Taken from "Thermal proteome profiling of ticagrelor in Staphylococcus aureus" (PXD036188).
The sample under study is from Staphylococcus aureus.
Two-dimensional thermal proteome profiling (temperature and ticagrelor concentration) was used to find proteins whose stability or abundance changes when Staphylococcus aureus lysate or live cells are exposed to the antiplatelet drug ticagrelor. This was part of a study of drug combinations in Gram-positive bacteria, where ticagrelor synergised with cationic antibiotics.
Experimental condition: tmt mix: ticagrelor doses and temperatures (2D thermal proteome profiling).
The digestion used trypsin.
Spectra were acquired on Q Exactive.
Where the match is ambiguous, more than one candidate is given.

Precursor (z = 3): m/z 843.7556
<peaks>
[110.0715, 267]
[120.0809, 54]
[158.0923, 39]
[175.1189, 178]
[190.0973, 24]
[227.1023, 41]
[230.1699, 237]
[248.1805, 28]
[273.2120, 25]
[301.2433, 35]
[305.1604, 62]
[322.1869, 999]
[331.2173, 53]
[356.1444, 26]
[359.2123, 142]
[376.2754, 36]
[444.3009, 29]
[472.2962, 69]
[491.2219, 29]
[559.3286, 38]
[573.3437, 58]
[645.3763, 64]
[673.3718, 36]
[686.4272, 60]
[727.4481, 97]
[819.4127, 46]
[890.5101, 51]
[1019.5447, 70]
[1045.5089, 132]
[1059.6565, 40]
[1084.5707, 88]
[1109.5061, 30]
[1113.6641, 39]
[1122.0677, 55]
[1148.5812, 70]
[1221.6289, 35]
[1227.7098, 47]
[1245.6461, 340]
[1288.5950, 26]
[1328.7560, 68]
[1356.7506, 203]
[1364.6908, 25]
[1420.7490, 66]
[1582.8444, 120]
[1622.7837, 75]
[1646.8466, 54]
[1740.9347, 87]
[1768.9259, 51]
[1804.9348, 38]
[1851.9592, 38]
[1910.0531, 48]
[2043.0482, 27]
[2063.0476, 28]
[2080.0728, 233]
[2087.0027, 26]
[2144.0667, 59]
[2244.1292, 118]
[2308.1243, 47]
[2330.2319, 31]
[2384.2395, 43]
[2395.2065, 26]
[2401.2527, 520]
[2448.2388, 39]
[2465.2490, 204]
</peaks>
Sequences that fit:
- [TMT6plex]-EISNM[Oxidation]K[TMT6plex]NEPEWM[Oxidation]LDFR 99%
Mods: a TMT 6/10/11-plex tag on the N-terminus, oxidation on M5, a TMT 6/10/11-plex tag on K6 and oxidation on M12
Molecular formula: C105[13C]8H175N25[15N]2O34S2
Calculated monoisotopic mass: 2528.2445 Da
Precursor mass error: +0.2 ppm
Matched intensity: 48%
Bond coverage: 8 of 15
Protein: Iron-sulfur cluster assembly SufBD family protein SAV0846 (SAV0846, Q99VF9)
Taxon: Staphylococcus aureus
Observed mass: 2528.245 Da
Stretches of unproven order: M5-E8, P9-E10, W11-D14
Annotated peaks: 120.0809 is immonium F; 158.0923 is y1-NH3; 175.1189 is y1; 230.1699 is intact tag; 305.1604 is y2-NH3; 322.1869 is y2; 331.2173 is a1; 356.1444 is int EPE; 359.2123 is b1; 444.3009 is a2; 472.2962 is b2; 559.3286 is b3; 645.3763 is a4; 673.3718 is b4; 819.4127 is y6-CH4SO; 1045.5089 is y8-CH4SO; 1109.5061 is y8; 1113.6641 is b6-CH4SO; 1227.7098 is b7-CH4SO; 1288.5950 is y10-CH4SO; 1356.7506 is b8-CH4SO; 1420.7490 is b8; 1582.8444 is b10-CH4SO; 1646.8466 is b10; 1768.9259 is b11-CH4SO; 2144.0667 is b14-CH4SO